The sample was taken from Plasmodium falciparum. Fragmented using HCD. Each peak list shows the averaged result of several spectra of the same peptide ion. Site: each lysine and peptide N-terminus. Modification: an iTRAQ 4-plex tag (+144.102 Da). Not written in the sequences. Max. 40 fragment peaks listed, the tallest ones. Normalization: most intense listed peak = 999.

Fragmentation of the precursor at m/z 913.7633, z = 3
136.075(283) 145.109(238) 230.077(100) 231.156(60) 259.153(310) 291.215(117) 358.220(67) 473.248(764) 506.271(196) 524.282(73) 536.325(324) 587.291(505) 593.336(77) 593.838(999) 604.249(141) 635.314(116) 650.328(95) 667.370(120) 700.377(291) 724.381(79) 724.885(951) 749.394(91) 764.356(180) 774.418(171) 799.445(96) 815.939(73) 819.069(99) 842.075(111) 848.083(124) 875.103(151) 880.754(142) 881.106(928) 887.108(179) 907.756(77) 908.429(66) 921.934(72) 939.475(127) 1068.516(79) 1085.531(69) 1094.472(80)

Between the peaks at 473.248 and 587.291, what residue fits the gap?
The residue mass of asparagine (N) is 114.043, which matches the gap of 114.043.

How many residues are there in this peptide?
20 residues.

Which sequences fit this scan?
{"NVDNIVKDFDVTNDEEYRS(+79.97)V": "almost certain, 99%"}

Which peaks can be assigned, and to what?
immonium Y 136.075, tag ion 145.109, int DN 230.077, a(1) 231.156, b(1) 259.153, b(2) 358.220, b(3) 473.248, y(4)-H3PO4 506.271, b(7)++ 536.325, b(4) 587.291, b(8)++ 593.838, y(4) 604.249, y(5)-H3PO4 635.314, int KDFD 650.328, b(9)++ 667.370, b(5) 700.377, b(10)++ 724.885, y(6)-H3PO4 764.356, b(11)++ 774.418, b(6) 799.445, b(12)-H2O++ 815.939, precursor-H3PO4+++ 881.106, precursor-H2O+++ 907.756, y(14)-H3PO4++ 921.934, b(14)++ 939.475, b(16)++ 1068.516, y(9)-H3PO4 1094.472

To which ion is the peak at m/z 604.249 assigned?
That peak, m/z 604.249, is y(4): the last 4 residues (YRSV), charge 1+.

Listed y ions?
y4.

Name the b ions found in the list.
b1, b2, b3, b4, b5, b6, b7, b8, b9, b10, b11, b14 and b16.